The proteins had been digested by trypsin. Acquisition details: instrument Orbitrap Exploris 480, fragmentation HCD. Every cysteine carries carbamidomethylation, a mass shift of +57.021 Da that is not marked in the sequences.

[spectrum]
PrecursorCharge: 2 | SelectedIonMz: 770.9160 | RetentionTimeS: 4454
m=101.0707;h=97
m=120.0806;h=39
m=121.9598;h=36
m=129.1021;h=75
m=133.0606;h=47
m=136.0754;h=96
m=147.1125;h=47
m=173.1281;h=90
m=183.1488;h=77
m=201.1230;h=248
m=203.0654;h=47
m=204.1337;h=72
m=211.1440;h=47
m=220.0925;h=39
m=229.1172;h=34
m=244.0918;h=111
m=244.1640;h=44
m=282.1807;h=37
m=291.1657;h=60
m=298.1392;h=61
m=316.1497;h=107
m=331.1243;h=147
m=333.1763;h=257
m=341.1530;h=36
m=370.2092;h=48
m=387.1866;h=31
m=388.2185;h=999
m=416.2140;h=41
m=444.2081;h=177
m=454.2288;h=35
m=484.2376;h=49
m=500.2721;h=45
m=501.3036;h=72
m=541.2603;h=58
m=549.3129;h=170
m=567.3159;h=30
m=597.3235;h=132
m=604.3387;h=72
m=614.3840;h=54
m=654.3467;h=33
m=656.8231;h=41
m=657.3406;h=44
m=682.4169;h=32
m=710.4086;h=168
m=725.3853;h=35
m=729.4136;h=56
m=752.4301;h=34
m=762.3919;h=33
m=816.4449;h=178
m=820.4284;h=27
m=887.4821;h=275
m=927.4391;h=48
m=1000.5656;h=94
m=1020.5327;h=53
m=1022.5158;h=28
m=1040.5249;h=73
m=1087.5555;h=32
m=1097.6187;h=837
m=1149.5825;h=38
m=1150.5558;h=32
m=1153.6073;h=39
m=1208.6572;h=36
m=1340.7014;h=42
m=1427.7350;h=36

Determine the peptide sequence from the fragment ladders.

Neutral precursor mass: 1539.817 Da, from m/z 770.9160 at charge 2+.

y-ion ladder, read starting at the C-terminus, from H2O plus a proton (19.018):
y1 147.1125: +128.0947 = K
y2 204.1337: +57.0212 = G
y3 291.1657: +87.0320 = S
y4 388.2185: +97.0528 = P
y5 501.3036: +113.0851 = L/I
y6 614.3840: +113.0804 = L/I
y7 729.4136: +115.0296 = D
y8 816.4449: +87.0313 = S
y9 887.4821: +71.0372 = A
y10 1000.5656: +113.0835 = L/I
y11 1097.6187: +97.0531 = P
y13 1340.7014: +243.0827 = possibly D + Q, or E + N, or G + W (order not shown)
y14 1427.7350: +87.0336 = S
Between the last y ion and the whole peptide (MH+): 113.09 = L/I

b ladder as read from the N-terminus, with a proton (1.007) as the base:
b2 201.1230: +200.1157 = possibly L/I + S, or T + V (order not shown)
b3 316.1497: +115.0267 = D
b4 444.2081: +128.0584 = Q
b5 541.2603: +97.0522 = P
b6 654.3467: +113.0864 = L/I
b7 725.3853: +71.0386 = A
b9 927.4391: +202.0538 = possibly D + S (order not shown)
b10 1040.5249: +113.0858 = L/I
b11 1153.6073: +113.0824 = L/I

The sequence assigned to this spectrum is ISDQPIASDLIPSGK, and its computed mass is 1539.814 Da. Telling L from I takes more than these masses.

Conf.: 99%
Fragment assignments:
147.1125 → y1
204.1337 → y2
291.1657 → y3
388.2185 → y4
501.3036 → y5
614.3840 → y6
729.4136 → y7
816.4449 → y8
887.4821 → y9
1000.5656 → y10
1097.6187 → y11
549.3129 → y11(2+)
1340.7014 → y13
1427.7350 → y14
201.1230 → b2
316.1497 → b3
444.2081 → b4
541.2603 → b5
654.3467 → b6
725.3853 → b7
927.4391 → b9
1040.5249 → b10
1153.6073 → b11
129.1021 → y1-H2O
370.2092 → y4-H2O
1208.6572 → y12-NH3
604.3387 → y12-H2O(2+)
298.1392 → b3-H2O
1022.5158 → b10-H2O
173.1281 → a2
416.2140 → a4
183.1488 → int PI-CO
203.0654 → int SD
211.1440 → int PI
229.1172 → int DL
244.0918 → int DQ
282.1807 → int PIA
331.1243 → int SDQ
387.1866 → int IASD
454.2288 → int DQPI
484.2376 → int PIASD
597.3235 → int PIASDL
101.0707 → immonium Q